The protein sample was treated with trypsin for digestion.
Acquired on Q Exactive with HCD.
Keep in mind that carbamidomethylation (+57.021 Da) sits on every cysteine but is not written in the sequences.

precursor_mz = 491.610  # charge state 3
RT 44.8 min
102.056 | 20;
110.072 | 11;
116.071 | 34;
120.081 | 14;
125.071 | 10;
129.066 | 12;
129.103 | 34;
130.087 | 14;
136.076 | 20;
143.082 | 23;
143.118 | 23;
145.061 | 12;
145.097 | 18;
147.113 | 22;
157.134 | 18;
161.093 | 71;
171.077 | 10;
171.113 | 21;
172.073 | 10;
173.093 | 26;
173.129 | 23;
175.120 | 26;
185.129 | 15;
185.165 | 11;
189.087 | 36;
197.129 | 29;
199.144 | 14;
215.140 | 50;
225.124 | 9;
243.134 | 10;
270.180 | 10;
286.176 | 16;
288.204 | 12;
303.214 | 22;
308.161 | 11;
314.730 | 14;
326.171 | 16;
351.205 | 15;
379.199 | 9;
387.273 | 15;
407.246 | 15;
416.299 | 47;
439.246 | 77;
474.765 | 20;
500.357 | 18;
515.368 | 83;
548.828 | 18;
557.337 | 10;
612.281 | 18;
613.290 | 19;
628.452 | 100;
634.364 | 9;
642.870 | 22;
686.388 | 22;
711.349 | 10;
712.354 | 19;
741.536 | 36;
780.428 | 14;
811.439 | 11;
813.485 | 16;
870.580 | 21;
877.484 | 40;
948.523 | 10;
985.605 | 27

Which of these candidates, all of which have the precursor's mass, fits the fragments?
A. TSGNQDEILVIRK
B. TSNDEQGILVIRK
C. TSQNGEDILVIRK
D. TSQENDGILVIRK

Chosen: A (TSGNQDEILVIRK).

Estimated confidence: secure
Marked peaks:
147.11	y1
303.21	y2
416.30	y3
515.37	y4
628.45	y5
314.73	y5²⁺
741.54	y6
870.58	y7
985.61	y8
557.34	y9²⁺
642.87	y11²⁺
686.39	y12²⁺
189.09	b2
129.10	y1-H2O
130.09	y1-NH3
548.83	y9-NH3²⁺
171.08	b2-H2O
161.09	a2
102.06	imm(E)